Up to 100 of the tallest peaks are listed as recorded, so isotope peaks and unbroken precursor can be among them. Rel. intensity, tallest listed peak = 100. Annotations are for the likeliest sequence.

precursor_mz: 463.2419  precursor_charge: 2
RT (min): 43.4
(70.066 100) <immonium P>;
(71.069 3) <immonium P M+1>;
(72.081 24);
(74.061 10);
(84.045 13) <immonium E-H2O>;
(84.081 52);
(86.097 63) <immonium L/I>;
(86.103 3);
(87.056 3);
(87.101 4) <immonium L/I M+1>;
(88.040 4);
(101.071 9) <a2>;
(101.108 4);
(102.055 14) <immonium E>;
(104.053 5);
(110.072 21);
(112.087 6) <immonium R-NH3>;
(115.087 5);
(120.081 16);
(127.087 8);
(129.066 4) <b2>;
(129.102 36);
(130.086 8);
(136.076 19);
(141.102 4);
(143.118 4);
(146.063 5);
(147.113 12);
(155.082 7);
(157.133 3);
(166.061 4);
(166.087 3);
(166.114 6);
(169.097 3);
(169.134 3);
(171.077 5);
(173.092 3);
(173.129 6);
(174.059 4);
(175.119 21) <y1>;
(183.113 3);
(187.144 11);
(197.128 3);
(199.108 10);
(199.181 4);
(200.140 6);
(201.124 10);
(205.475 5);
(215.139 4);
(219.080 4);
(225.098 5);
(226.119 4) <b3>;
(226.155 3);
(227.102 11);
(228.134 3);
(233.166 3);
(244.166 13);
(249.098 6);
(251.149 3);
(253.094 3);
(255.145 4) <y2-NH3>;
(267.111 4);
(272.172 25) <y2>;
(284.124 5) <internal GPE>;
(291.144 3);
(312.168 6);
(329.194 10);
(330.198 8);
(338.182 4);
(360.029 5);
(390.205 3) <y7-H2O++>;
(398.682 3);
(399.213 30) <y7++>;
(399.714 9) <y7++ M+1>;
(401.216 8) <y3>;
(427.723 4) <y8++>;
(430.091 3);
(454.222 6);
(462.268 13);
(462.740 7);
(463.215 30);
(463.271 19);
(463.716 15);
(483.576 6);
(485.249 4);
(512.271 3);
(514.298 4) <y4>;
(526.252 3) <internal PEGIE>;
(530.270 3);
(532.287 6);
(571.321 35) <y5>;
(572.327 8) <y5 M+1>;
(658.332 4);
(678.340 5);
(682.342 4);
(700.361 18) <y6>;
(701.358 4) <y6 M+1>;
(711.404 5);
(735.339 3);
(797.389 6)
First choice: AGPEGIEPR (confidence 0.99)
Modifications: none
Elemental formula: C39H64N12O14
Calculated monoisotopic mass: 924.4665 Da
Matched intensity: 41%
Bond coverage: 8 of 8
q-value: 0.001
Observed mass: 924.469 Da

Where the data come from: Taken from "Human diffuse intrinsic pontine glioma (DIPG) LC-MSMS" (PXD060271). Sample: Homo sapiens. Recorded for this sample: material: cells; extract: anti-Flag immunoprecipitation. Cleaved with trypsin. For these measurements the instrument was Q Exactive HF and fragmentation was done by HCD.